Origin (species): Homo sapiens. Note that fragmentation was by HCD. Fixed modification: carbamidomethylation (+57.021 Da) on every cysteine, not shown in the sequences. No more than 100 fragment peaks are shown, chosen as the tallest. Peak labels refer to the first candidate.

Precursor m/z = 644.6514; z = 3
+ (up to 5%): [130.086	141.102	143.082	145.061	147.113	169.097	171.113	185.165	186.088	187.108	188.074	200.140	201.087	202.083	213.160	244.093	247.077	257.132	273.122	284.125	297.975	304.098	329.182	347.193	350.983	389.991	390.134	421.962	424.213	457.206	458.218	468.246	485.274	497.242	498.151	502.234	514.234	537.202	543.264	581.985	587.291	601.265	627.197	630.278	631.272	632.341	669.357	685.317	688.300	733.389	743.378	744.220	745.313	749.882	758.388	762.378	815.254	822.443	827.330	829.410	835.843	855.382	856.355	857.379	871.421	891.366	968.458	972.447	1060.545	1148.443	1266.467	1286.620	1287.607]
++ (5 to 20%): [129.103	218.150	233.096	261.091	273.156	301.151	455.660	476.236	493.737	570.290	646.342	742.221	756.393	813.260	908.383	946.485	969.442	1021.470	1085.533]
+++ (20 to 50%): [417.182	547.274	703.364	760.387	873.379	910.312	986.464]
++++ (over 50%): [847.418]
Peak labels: 147.113 is y1, 218.150 is y2, 347.193 is y3, 476.236 is y4, 547.274 is y5, 646.342 is y6, 703.364 is y7, 760.387 is y8, 847.418 is y9, 424.213 is y9++, 946.485 is y10, 758.388 is y16++, 171.113 is b2, 417.182 is b4, 514.234 is b5, 601.265 is b6, 688.300 is b7, 745.313 is b8, 873.379 is b9, 986.464 is b10, 1085.533 is b11, 129.103 is y1-H2O, 130.086 is y1-NH3, 200.140 is y2-H2O, 329.182 is y3-H2O, 829.410 is y9-H2O, 749.882 is y16-NH3++, 856.355 is b9-NH3, 968.458 is b10-H2O, 969.442 is b10-NH3, 145.061 is int. SG, 169.097 is int. VS-H2O, 185.165 is int. LV-CO, 186.088 is int. GQ, 187.108 is int. VS, 201.087 is int. AE, 202.083 is int. SGG, 213.160 is int. LV, 247.077 is int. MD, 273.122 is int. SGQ, 301.151 is int. VSGG, 304.098 is int. GMD, 457.206 is int. PSSGQ, 570.290 is int. PSSGQL
Matches:
#1 IGMDPSSGQLVSGGVAEEAK | 99%
Molecular formula: C80H134N22O31S
Calculated monoisotopic mass: 1930.9306 Da
Mass error: +0.9 ppm
Cleavages seen: 17 of 19
Protein's organism: Homo sapiens